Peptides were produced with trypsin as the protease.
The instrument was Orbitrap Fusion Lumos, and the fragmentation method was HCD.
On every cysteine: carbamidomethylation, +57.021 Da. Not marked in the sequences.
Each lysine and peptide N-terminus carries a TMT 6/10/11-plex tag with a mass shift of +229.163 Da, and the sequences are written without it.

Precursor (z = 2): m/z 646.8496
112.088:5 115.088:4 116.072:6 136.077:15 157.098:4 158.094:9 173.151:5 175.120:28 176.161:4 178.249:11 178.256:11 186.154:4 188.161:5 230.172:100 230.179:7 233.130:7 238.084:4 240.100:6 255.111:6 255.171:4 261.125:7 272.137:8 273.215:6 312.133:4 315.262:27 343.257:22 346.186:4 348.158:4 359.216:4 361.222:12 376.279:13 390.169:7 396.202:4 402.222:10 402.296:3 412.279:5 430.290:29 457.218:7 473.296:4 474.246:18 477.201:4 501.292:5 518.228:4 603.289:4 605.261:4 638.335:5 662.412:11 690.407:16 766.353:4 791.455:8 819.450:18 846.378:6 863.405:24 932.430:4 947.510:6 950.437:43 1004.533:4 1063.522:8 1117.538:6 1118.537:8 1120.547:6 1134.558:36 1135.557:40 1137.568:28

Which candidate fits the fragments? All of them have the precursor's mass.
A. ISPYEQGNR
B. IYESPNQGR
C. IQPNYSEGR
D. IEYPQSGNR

Choose A, ISPYEQGNR. How many b and y ions does each candidate match? 13 for A, 5 for B, 3 for C and 6 for D.

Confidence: 0.99
Peaks accounted for: 112.088 = R-NH3 immonium, 136.077 = Y immonium, 158.094 = y1-NH3, 175.120 = y1, 230.172 = cleaved tag, 233.130 = int PY-CO, 261.125 = int PY, 272.137 = y2-NH3, 315.262 = a1, 343.257 = b1, 346.186 = y3, 348.158 = int SPY, 390.169 = int PYE, 402.296 = a2, 412.279 = b2-H2O, 430.290 = b2, 457.218 = y4-NH3, 474.246 = y4, 477.201 = int SPYE, 518.228 = int PYEQ, 603.289 = y5, 638.335 = parent-NH3^2, 662.412 = a4, 690.407 = b4, 766.353 = y6, 791.455 = a5, 819.450 = b5, 846.378 = y7-NH3, 863.405 = y7, 932.430 = y8-H2O, 947.510 = b6, 950.437 = y8, 1004.533 = b7